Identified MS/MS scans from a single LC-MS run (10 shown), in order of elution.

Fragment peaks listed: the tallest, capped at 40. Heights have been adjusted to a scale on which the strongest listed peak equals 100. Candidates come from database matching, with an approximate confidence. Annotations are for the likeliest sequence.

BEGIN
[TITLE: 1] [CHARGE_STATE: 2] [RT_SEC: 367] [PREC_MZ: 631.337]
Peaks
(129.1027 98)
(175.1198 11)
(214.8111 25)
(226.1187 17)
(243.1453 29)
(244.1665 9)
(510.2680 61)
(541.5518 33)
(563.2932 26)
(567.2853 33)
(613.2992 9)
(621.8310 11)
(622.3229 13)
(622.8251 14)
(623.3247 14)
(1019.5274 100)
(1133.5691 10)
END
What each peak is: {"y1": 175.1198, "b2-17": 226.1187, "b2": 243.1453, "y10^2": 510.2680, "y5": 563.2932, "y11^2": 567.2853, "precursor-17^2": 622.8251, "precursor-17^2+i": 623.3247, "y10": 1019.5274, "y11": 1133.5691}
Call: KNPSSGKPYGAR 90%
Protein match: Fructose-1,6-bisphosphatase isozyme 2 (100114529, A0A7M7IPB6)
Observed mass: 1260.659 Da

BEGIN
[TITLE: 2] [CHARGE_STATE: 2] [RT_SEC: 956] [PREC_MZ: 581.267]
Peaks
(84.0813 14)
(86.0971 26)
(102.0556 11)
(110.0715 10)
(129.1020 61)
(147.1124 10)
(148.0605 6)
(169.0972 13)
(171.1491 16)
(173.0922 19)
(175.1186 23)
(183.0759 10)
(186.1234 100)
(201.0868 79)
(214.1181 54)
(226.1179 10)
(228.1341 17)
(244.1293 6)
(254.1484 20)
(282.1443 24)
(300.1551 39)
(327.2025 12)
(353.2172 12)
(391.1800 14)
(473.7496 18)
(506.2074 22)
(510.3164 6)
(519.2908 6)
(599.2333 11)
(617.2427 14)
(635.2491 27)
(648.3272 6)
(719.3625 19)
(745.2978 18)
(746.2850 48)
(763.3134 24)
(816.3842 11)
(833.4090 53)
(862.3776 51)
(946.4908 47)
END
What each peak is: {"immonium K-17": 84.0813, "a1": 102.0556, "y1": 148.0605, "a2": 173.0922, "b2-18": 183.0759, "b2": 201.0868, "int VQ": 228.1341, "int DK": 244.1293, "b3-18": 282.1443, "b3": 300.1551, "y3": 391.1800, "y4": 506.2074, "y5-18": 617.2427, "y5": 635.2491, "y6-18": 745.2978, "y6-17": 746.2850, "y6": 763.3134, "y7": 862.3776}
Call: EAVVQEDKDE 99%
Observed mass: 1160.519 Da
Further peaks fit a co-eluting peptide: NVLNAEEKSR (2+, m/z 580.31): y1 175.1186, b2 214.1181, b3 327.2025, y4 519.2908, y5 648.3272, y6 719.3625, y7 833.4090, y8 946.4908

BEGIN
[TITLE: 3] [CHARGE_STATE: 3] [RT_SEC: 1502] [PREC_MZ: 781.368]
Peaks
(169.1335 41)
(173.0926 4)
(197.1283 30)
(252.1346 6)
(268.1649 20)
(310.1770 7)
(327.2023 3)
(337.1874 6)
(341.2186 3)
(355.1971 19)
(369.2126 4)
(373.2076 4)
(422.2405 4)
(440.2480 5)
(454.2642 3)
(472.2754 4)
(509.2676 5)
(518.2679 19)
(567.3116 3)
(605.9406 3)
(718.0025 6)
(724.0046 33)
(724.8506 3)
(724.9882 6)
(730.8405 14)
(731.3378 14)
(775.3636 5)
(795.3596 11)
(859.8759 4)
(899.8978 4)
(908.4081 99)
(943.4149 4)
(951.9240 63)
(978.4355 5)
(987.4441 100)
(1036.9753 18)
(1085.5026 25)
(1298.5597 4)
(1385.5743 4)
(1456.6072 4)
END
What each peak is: {"int PV-28": 169.1335, "b2": 173.0926, "int PV": 197.1283, "b3-18": 252.1346, "int PVA": 268.1649, "a4": 341.2186, "int PVAS": 355.1971, "b4": 369.2126, "b5-18": 422.2405, "b5": 440.2480, "b6-18": 509.2676, "y5": 518.2679, "y21^3": 724.0046, "y14^2": 730.8405, "y14^2+i": 731.3378, "precursor-18^3": 775.3636, "y15^2": 795.3596, "y16^2": 859.8759, "y17-17^2": 899.8978, "y17^2": 908.4081, "y18-17^2": 943.4149, "y18^2": 951.9240, "y19-18^2": 978.4355, "y19^2": 987.4441, "y20^2": 1036.9753, "y21^2": 1085.5026}
Call: ATPVASPEEPSGERAETDGAQSR 90%
Observed mass: 2341.082 Da

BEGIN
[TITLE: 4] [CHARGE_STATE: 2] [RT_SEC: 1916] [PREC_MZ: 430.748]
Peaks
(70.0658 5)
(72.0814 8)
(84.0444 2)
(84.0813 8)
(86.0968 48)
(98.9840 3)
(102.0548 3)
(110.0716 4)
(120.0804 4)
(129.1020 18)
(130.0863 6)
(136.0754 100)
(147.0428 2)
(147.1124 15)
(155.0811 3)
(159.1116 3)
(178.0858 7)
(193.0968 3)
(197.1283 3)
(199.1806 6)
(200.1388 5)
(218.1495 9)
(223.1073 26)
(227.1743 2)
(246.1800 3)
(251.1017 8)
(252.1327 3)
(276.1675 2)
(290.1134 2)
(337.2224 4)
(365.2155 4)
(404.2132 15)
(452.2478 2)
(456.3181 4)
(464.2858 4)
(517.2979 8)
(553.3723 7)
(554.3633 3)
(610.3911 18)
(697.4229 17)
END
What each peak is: {"immonium P": 70.0658, "immonium V": 72.0814, "immonium K-17": 84.0813, "immonium L/I": 86.0968, "y1-18": 129.1020, "y1-17": 130.0863, "immonium Y": 136.0754, "y1": 147.1124, "int GP": 155.0811, "a2": 223.1073, "y2": 246.1800, "b2": 251.1017, "int GPP": 252.1327, "b3-18": 290.1134, "int GPPI": 365.2155, "y4": 456.3181, "y5": 553.3723, "y6": 610.3911, "y7": 697.4229}
Call: YSGPPIVK 99%
Protein match: Protein RCC2 homolog (100119107, A0A7M7QRQ6)
Observed mass: 859.481 Da

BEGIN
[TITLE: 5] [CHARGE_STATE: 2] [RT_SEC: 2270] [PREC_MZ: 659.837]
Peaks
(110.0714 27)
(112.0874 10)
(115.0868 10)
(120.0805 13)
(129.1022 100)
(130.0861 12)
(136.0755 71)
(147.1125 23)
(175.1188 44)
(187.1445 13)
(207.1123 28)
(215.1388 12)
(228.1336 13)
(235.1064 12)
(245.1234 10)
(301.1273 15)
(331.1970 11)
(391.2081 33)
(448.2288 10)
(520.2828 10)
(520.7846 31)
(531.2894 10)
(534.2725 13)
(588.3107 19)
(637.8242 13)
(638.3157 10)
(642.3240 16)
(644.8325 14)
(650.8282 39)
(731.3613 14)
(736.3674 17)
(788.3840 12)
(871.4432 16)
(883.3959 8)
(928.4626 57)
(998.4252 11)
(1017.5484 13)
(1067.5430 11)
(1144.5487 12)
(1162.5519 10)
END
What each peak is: {"immonium R-17": 112.0874, "immonium F": 120.0805, "y1": 175.1188, "a2": 207.1123, "b2": 235.1064, "y2-17": 245.1234, "b3": 391.2081, "b4": 448.2288, "y5": 531.2894, "y10-17^2": 534.2725, "y6": 588.3107, "precursor-18^2": 650.8282, "b6": 731.3613, "b7": 788.3840, "y8": 871.4432, "y9": 928.4626, "y10-17": 1067.5430, "b11": 1144.5487}
Call: SFRGPWGPTASR 99%
Observed mass: 1317.659 Da

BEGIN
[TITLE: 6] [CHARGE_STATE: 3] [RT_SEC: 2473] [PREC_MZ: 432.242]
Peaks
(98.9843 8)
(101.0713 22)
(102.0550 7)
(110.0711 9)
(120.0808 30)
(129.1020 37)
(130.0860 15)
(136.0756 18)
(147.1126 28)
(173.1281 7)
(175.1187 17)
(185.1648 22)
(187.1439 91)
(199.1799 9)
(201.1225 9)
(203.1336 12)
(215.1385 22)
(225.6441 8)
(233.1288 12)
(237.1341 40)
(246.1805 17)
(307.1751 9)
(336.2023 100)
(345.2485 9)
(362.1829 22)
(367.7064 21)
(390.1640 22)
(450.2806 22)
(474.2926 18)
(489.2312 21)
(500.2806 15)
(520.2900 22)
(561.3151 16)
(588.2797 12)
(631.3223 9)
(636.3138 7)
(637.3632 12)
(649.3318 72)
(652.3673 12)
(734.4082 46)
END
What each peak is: {"immonium Q": 101.0713, "immonium E": 102.0550, "immonium H": 110.0711, "y1-18": 129.1020, "y1-17": 130.0860, "immonium Y": 136.0756, "y1": 147.1126, "y3^2": 173.1281, "b2": 237.1341, "y2": 246.1805, "b3": 336.2023, "y3": 345.2485, "y6^2": 367.7064, "int PYE": 390.1640, "y4": 474.2926, "int PYEV": 489.2312, "b5": 561.3151, "y6": 734.4082}
Call: VHVPQPYEVVK 99%
Protein match: Uncharacterized protein (100122712, A0A7M6W8H2)
Observed mass: 1293.704 Da

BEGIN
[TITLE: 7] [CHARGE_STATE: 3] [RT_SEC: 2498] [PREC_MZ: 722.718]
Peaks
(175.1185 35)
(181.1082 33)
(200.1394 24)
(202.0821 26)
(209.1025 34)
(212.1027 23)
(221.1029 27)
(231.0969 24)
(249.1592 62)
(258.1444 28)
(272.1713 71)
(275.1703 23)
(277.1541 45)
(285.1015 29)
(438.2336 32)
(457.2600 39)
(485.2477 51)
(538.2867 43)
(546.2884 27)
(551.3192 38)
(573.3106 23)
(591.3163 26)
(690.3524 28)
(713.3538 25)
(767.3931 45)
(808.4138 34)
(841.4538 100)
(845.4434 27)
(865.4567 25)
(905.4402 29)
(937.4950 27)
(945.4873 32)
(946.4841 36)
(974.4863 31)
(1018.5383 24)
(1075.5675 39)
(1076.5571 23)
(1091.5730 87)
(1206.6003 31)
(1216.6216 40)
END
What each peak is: {"int AH-28": 181.1082, "int AH": 209.1025, "int PN": 212.1027, "a2": 249.1592, "y2-17": 258.1444, "y2": 275.1703, "b2": 277.1541, "y3": 438.2336, "b4": 485.2477, "b9^2": 538.2867, "y9^2": 546.2884, "y4": 551.3192, "y6": 767.3931, "b14^2": 808.4138, "y14^2": 841.4538, "y16^2": 945.4873, "b16^2": 946.4841, "b9": 1075.5675, "y9": 1091.5730, "y10": 1206.6003}
Call: LYAHPLHKDPNLTDLYQK 90%
Protein match: Exosome RNA helicase MTR4 (100116475, A0A7M7G698)
Observed mass: 2165.132 Da

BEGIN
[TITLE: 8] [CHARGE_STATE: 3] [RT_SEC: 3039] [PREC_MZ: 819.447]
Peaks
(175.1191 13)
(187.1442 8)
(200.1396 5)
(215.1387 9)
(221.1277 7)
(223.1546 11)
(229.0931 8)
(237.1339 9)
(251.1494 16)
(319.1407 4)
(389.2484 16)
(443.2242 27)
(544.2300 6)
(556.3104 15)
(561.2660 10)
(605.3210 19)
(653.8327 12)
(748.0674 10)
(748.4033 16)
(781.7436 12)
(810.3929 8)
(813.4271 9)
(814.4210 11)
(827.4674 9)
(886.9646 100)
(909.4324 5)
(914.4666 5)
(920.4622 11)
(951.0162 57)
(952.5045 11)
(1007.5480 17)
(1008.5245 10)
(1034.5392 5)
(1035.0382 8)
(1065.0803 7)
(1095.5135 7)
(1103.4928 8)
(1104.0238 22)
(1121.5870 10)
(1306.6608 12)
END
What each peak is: {"y1": 175.1191, "a2": 187.1442, "b2": 215.1387, "int NN": 229.0931, "y3": 389.2484, "b4": 443.2242, "b5": 556.3104, "y5": 605.3210, "y19^3": 748.0674, "y19^3+i": 748.4033, "y20^3": 781.7436, "precursor-18^3": 813.4271, "y15^2": 886.9646, "y8": 920.4622, "y16^2": 951.0162, "y17^2": 1007.5480, "b18^2": 1034.5392, "b18^2+i": 1035.0382, "y19^2": 1121.5870}
Call: ITNNIKPVQQFRPSIDTDTIR 90%
Observed mass: 2455.319 Da

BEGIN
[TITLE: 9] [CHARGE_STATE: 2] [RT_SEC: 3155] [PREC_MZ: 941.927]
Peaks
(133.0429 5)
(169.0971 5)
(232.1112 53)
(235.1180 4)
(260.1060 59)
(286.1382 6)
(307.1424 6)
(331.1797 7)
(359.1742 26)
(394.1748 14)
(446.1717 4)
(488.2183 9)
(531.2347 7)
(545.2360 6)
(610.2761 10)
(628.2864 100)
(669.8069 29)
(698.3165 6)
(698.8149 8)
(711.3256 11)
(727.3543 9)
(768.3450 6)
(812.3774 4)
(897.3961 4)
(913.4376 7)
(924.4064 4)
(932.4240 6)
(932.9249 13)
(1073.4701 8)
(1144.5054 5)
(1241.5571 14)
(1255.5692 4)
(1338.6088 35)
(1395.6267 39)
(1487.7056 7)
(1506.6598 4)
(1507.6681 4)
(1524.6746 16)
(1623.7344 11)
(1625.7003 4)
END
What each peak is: {"a1": 133.0429, "int PA": 169.0971, "a2": 232.1112, "int PH": 235.1180, "b2": 260.1060, "int VEG": 286.1382, "y2": 307.1424, "a3": 331.1797, "b3": 359.1742, "y3": 394.1748, "b4": 488.2183, "y4": 531.2347, "b5": 545.2360, "y5-18": 610.2761, "y5": 628.2864, "y11^2": 669.8069, "y12^2": 698.3165, "y12^2+i": 698.8149, "int PPAC(+57.02)WV": 711.3256, "y6": 727.3543, "y14^2": 812.3774, "y7": 913.4376, "precursor-18^2": 932.9249, "y8": 1073.4701, "y9": 1144.5054, "y10": 1241.5571, "b11": 1255.5692, "y11": 1338.6088, "y12": 1395.6267, "y13-18": 1506.6598, "y13-18+i": 1507.6681, "y13": 1524.6746, "y14": 1623.7344}
Call: C(+57.02)VVEGPPAC(+57.02)WVPHSC(+57.02)K 99%
Protein match: Chitin-binding type-2 domain-containing protein (100120933, A0A7M7QHH9)
Observed mass: 1881.839 Da

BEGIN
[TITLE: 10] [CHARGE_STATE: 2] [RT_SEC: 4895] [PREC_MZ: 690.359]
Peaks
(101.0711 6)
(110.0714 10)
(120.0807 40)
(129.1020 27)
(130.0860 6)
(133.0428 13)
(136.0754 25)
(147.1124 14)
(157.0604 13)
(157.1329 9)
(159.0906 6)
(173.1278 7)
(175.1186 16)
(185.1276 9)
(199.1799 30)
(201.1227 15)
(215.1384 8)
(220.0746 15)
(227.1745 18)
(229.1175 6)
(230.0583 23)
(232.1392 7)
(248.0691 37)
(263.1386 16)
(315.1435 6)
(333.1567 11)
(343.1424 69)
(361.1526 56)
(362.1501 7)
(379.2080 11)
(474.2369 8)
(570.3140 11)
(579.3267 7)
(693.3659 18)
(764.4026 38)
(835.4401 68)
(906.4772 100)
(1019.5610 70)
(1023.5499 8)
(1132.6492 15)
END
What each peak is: {"immonium F": 120.0807, "a1": 133.0428, "int LA-28": 157.1329, "int SI-28": 173.1278, "y1": 175.1186, "int LA": 185.1276, "int IL-28": 199.1799, "int SI": 201.1227, "a2": 220.0746, "int IL": 227.1745, "b2-18": 230.0583, "y2": 232.1392, "b2": 248.0691, "a3": 333.1567, "b3-18": 343.1424, "b3": 361.1526, "y3": 379.2080, "b4": 474.2369, "y5": 579.3267, "y6": 693.3659, "y7": 764.4026, "y8": 835.4401, "y9": 906.4772, "y10": 1019.5610, "y11": 1132.6492}
Call: C(+57.02)SILAAANSIFGR 99%
Protein match: DNA replication licensing factor MCM5 (100116070, A0A7M7G2N5)
Observed mass: 1378.703 Da

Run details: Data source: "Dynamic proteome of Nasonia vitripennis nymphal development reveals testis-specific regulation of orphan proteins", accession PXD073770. Sample source (organism): Nasonia vitripennis. Digestion was done with trypsin. Acquisition instrument: Q Exactive HF.